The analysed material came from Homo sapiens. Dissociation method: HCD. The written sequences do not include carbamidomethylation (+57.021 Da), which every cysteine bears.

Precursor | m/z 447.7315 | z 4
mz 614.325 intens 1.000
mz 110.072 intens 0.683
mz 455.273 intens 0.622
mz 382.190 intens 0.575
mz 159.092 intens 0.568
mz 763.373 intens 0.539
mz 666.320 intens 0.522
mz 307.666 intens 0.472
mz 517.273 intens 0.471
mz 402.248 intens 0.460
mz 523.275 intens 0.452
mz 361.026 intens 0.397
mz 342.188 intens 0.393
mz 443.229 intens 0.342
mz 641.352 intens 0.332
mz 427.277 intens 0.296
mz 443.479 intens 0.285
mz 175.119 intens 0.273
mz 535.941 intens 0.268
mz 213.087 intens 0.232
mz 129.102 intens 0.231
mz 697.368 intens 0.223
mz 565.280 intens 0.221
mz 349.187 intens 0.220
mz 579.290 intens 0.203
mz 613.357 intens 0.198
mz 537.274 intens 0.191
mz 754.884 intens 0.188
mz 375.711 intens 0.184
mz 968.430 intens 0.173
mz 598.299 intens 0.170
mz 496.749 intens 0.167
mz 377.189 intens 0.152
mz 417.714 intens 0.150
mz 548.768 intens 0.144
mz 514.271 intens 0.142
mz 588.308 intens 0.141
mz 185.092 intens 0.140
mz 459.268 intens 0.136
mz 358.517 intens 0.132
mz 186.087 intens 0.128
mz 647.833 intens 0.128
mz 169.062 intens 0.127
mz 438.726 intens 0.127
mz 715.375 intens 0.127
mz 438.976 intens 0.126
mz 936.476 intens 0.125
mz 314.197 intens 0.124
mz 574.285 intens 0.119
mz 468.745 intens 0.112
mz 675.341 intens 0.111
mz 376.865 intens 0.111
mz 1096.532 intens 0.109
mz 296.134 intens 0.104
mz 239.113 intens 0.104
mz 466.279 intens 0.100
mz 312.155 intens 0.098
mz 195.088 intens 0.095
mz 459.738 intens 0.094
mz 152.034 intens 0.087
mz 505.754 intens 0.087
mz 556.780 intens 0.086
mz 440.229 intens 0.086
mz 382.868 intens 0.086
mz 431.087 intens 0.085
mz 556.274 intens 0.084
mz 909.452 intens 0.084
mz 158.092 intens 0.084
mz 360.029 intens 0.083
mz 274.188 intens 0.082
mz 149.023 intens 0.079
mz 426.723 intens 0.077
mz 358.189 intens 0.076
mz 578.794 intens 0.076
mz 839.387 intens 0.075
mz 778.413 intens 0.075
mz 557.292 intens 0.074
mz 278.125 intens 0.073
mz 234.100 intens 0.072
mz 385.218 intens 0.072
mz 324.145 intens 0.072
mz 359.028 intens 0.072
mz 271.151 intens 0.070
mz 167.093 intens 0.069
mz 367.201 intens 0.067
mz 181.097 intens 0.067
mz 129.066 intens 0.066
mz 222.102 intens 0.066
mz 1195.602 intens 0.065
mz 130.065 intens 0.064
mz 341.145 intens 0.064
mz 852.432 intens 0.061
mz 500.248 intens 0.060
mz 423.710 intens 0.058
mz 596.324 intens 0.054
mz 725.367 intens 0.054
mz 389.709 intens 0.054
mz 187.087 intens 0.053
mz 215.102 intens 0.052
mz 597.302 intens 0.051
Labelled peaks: 614.325 y5; 110.072 Imm-H; 455.273 b4; 159.092 Imm-W; 307.666 y5++; 517.273 y4; 402.248 y3; 342.188 b3; 443.229 prec-H2O++++; 641.352 b5; 427.277 a4; 443.479 prec-NH3++++; 175.119 y1; 213.087 internal PD; 697.368 y6-H2O; 565.280 y10-H2O++; 349.187 y6-H2O++; 579.290 b10-NH3++; 613.357 a5; 537.274 b9++; 496.749 y9-H2O++; 417.714 y7-H2O++; 185.092 internal PD-CO; 358.517 b9+++; 186.087 internal NA; 715.375 y6; 936.476 b8; 314.197 a3; 574.285 y10++; 468.745 b8++; 296.134 internal HTG; 239.113 internal HT; 195.088 internal GH; 459.738 b8-H2O++; 505.754 y9++; 440.229 b7++; 909.452 y8; 158.092 y1-NH3; 274.188 y2; 426.723 y7++; 358.189 y6++; 578.794 b10-H2O++; 778.413 b6; 278.125 internal HTG-H2O; 385.218 y3-NH3; 324.145 internal WH; 271.151 b2; 167.093 internal GH-CO; 341.145 internal PDQ; 852.432 y7; 500.248 y4-NH3; 389.709 b6++; 597.302 y5-NH3
Candidate: RNALWHTGHTPDQVR, probability 99%
PTMs: none; Molecular formula: C77H118N28O22; Calculated monoisotopic mass: 1786.8975 Da; Explained intensity: 61%; Neutral mass: 1786.897 Da; Stretches of unproven order: R1-N2